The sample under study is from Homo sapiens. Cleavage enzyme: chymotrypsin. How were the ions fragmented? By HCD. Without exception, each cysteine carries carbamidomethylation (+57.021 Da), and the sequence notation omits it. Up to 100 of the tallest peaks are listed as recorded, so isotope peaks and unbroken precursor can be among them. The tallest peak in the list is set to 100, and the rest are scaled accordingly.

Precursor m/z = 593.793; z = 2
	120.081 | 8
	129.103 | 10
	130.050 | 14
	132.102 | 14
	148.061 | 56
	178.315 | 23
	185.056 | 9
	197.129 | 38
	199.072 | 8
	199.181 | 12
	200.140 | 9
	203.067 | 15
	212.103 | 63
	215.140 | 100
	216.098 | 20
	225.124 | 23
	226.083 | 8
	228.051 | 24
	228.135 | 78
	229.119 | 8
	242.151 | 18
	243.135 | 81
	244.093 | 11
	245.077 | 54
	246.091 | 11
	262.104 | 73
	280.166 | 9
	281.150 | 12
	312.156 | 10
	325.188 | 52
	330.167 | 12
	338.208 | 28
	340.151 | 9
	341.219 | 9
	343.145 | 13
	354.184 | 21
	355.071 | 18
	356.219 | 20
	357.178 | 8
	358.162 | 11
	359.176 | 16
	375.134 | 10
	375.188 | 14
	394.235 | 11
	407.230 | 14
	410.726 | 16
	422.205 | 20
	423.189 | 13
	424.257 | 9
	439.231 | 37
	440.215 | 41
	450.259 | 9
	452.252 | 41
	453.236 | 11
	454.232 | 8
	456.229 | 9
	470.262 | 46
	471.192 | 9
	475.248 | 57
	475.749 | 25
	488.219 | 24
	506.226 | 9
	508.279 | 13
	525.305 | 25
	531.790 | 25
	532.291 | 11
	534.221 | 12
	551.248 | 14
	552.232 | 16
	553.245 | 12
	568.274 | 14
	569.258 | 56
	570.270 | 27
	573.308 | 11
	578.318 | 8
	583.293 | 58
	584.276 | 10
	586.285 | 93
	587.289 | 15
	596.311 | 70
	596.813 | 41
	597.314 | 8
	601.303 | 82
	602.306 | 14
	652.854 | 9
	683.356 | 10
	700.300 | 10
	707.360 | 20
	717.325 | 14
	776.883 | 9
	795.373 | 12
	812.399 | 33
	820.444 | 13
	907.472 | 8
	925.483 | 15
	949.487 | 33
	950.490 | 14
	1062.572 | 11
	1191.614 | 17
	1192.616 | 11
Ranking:
  EILNMPNLNE, 99%
Cleavages seen: 7 of 9
Protein match: Immunoglobulin G-binding protein A (spa, P38507)
Organism: Staphylococcus aureus
Fragment annotation: 130.05 = y1-H2O, 148.06 = y1, 200.14 = internal LN-CO, 212.10 = internal PN, 215.14 = a2, 225.12 = b2-H2O, 228.14 = internal LN, 243.14 = b2, 244.09 = y2-H2O, 245.08 = y2-NH3, 246.09 = internal NM, 262.10 = y2, 325.19 = internal PNL, 338.21 = b3-H2O, 341.22 = internal ILN, 343.15 = internal NMP, 356.22 = b3, 357.18 = y3-H2O, 358.16 = y3-NH3, 359.18 = internal LNM, 375.19 = y3, 439.23 = internal PNLN, 452.25 = b4-H2O, 453.24 = b4-NH3, 456.23 = internal LNMP, 470.26 = b4, 568.27 = y5-H2O, 569.26 = y5-NH3, 573.31 = a5, 583.29 = b5-H2O, 584.28 = b5-NH3, 586.29 = y5, 587.29 = y5 M+1, 601.30 = b5, 602.31 = b5 M+1, 700.30 = y6-NH3, 717.33 = y6, 795.37 = b7-NH3, 812.40 = b7, 907.47 = b8-H2O, 925.48 = b8